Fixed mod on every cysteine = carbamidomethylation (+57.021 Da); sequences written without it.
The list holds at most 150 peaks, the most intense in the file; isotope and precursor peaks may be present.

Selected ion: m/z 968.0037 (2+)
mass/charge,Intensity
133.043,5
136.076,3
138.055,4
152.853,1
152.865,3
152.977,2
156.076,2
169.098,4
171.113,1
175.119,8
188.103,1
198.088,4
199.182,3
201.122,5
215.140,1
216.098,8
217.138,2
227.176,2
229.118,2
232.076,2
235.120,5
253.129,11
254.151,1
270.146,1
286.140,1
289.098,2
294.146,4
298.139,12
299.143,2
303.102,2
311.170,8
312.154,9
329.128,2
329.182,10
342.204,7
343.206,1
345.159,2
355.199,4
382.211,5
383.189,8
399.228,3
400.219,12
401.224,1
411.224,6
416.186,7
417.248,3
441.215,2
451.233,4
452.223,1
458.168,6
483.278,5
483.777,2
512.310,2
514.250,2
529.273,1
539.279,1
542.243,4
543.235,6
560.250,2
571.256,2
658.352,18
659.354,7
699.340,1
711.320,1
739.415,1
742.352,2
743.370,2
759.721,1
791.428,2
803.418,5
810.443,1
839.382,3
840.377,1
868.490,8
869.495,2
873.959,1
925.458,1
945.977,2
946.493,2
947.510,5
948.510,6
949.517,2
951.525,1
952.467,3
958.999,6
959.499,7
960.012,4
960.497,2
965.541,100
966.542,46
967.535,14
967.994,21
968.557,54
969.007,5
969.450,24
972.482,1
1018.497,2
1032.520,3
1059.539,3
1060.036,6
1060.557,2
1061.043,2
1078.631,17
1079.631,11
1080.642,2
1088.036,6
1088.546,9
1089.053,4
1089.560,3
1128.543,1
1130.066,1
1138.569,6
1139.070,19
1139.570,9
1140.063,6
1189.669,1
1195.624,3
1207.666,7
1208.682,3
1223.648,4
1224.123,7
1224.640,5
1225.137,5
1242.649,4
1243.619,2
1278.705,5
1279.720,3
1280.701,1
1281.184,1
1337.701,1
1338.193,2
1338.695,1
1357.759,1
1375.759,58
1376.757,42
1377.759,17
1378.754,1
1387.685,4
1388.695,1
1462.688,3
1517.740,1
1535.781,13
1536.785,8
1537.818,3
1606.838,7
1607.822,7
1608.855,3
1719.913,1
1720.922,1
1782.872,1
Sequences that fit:
#1 QSLACPAELPPLPSGLER (confident)
Modified residues: only the fixed ones; Molecular formula: C84H139N23O27S; Precursor error: -0.2 ppm; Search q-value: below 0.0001; From protein: Protein Shroom2 (Shroom2, A2ALU4); Location: 1097-1114; Residues the ladder does not order: Q1-S2, P11-L12, P13-G15, L16-E17
Assignments:
175.119  y1
417.248  y3
658.352  y6
868.490  y8
965.541  y9
483.278  y9²⁺
1078.631  y10
1207.666  y11
1278.705  y12
1375.759  y13
1535.781  y14
1606.838  y15
1719.913  y16
216.098  b2
329.182  b3
400.219  b4
560.250  b5
948.510  y9-NH3
1189.669  y11-H2O
1357.759  y13-H2O
198.088  b2-H2O
311.170  b3-H2O
312.154  b3-NH3
382.211  b4-H2O
383.189  b4-NH3
542.243  b5-H2O
711.320  b7-NH3
188.103  a2
958.999  p-H2O²⁺
169.098  int. PA
171.113  int. GL
201.122  int. SL
232.076  int. AC
298.139  int. PAE
329.128  int. ACP
345.159  int. LAC
355.199  int. LPSG
411.224  int. PAEL
458.168  int. CPAE
133.043  immonium C(cam)
299.143  int. PAE iso1
401.224  b4 iso1
483.777  y9²⁺ iso1
659.354  y6 iso1
869.495  y8 iso1
949.517  y9-NH3 iso1
959.499  p-H2O²⁺ iso1
966.542  y9 iso1
1079.631  y10 iso1
1080.642  y10 iso2
1376.757  y13 iso1
1377.759  y13 iso2
1378.754  y13 iso3
1536.785  y14 iso1
1720.922  y16 iso1

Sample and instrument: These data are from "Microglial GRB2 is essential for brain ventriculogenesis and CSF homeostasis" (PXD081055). Sample organism: Mus musculus. Sample details: material: whole brain; genotype: wild type (Grb2 fl/fl control). Protease for the digest: trypsin. The fragmentation method was HCD, and the measurements were made on Q Exactive Plus.